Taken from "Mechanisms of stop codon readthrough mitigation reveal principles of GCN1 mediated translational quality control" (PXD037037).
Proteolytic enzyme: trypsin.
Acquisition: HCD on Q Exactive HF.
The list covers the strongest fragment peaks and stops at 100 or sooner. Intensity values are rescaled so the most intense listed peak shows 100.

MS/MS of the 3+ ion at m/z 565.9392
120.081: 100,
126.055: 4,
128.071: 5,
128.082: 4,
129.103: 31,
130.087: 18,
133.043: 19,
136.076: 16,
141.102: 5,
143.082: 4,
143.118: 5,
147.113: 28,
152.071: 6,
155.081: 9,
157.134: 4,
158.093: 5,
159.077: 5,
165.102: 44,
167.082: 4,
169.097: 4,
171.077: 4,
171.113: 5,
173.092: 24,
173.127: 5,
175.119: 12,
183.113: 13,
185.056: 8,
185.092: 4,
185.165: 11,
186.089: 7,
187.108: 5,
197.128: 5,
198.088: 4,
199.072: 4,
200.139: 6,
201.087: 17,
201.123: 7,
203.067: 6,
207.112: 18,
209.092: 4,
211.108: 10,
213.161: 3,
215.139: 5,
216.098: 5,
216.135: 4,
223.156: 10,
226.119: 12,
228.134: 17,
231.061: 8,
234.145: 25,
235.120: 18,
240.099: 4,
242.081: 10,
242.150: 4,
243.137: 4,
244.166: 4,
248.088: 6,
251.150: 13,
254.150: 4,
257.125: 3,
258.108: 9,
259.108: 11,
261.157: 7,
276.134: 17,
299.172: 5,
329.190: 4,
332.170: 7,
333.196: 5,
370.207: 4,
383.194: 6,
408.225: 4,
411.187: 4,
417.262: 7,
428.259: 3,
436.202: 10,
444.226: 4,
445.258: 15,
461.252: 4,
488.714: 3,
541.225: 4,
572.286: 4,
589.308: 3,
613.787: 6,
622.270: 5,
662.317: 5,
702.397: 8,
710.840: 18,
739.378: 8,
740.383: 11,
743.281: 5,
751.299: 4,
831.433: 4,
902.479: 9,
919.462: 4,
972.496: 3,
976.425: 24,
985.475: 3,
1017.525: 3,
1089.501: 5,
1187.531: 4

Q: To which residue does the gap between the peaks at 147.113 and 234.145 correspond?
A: The gap equals 87.032 and corresponds to serine (S), which has a residue mass of 87.032.

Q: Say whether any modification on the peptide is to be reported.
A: No reportable modification.

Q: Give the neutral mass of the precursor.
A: 1694.796 Da = 3 × (m/z − 1.00728).

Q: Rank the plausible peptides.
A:
  FQPPHLPQEADSDSK: 0.99

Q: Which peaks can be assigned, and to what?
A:
y1	147.113
y2	234.145
y4	436.202
y6	622.270
y9	976.425
y9 2+	488.714
y10	1089.501
y11 2+	613.787
y12 2+	662.317
y13 2+	710.840
b2	276.134
y1-H2O	129.103
y1-NH3	130.087
y2-H2O	216.135
b2-NH3	259.108
int. PPH	332.170
int. PPHL	445.258
int. PQEAD	541.225
imm F	120.081

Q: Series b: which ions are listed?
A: b2.

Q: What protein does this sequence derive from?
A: Band 7 domain-containing protein (sto-1, G8JY63, Caenorhabditis elegans), residues 291 to 305.

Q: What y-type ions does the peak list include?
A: y1, y2, y4, y6, y9, y10, y11, y12 and y13.

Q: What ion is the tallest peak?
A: m/z 120.081 corresponds to imm F, i.e. the immonium ion of phenylalanine.